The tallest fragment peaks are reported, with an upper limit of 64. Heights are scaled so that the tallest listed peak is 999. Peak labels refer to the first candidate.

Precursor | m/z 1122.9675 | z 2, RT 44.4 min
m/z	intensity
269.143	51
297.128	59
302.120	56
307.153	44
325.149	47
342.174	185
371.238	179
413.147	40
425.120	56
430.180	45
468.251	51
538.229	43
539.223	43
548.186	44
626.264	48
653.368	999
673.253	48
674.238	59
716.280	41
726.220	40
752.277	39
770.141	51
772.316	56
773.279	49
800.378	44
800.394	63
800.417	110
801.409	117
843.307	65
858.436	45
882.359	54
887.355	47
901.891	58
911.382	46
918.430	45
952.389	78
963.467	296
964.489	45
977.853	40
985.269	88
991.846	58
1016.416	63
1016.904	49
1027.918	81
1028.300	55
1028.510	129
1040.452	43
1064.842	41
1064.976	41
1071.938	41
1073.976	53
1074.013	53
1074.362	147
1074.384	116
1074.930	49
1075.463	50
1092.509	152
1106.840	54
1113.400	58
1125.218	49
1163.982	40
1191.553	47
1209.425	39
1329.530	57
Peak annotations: y6 (653.368), y8 (963.467), b3 (342.174), y3 (371.238), y9 (1092.509), y9-CH4SO (1028.510), y7 (800.417), y15^2 (952.389), y16^2 (1016.416), b6 (772.316), precursor-H3PO4^2 (1073.976), y4-NH3 (468.251), b5-NH3 (626.264), b3-NH3 (325.149), b7 (887.355)
Likeliest peptide: NVQWDEDS[Phospho]VEYM[Oxidation]PANPVR (confidence 0.99)
Mods: phosphorylation on S8 and oxidation on M12 | Chemical formula: C93H138N25O36PS | Monoisotopic mass: 2243.9195 Da | Explained intensity: 48% | Backbone bonds with an ion: 9 of 17 | Measured neutral mass: 2243.920 Da

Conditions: Species: Homo sapiens. Enzyme: trypsin. Instrument | autoflex.